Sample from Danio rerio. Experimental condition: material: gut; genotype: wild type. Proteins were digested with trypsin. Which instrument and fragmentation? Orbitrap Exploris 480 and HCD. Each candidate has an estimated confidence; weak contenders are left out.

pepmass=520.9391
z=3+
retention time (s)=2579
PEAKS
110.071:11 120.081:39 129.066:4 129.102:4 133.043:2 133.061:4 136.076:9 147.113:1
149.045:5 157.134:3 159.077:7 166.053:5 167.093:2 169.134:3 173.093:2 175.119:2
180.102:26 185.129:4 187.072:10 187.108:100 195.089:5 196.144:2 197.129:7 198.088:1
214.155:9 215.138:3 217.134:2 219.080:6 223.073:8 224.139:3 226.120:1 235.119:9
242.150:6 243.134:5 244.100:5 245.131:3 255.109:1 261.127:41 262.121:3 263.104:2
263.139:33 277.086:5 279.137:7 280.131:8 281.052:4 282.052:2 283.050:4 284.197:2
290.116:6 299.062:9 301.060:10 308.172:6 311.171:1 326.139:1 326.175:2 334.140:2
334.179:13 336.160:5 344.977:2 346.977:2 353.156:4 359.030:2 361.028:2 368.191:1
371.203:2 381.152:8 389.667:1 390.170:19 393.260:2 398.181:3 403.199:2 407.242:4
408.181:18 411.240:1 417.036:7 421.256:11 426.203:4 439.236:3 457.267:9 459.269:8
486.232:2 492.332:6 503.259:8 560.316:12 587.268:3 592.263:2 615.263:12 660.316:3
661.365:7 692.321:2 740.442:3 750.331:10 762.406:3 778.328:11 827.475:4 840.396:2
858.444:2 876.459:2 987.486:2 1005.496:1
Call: AGGGTIVENTTTGINR (prob. 90%)
Modifications: none; Molecular formula: C63H109N21O25; Calculated mass: 1559.7903 Da; Precursor error: +3.3 ppm; Matched intensity: 6%; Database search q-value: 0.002; Protein match: N-acetyltaurine hydrolase (pter, Q0P3Z2); Location: 90-105; Measured neutral mass: 1559.795 Da; Residues the ladder does not order: A1-G2, G3-V7, G13-N15
Fragment ions:
y5	560.316
y4	459.269
y6	661.365
b2	129.066
y7	762.406
y8	876.459
y9-H2O	987.486
y1	175.119
y8-H2O	858.444
y9	1005.496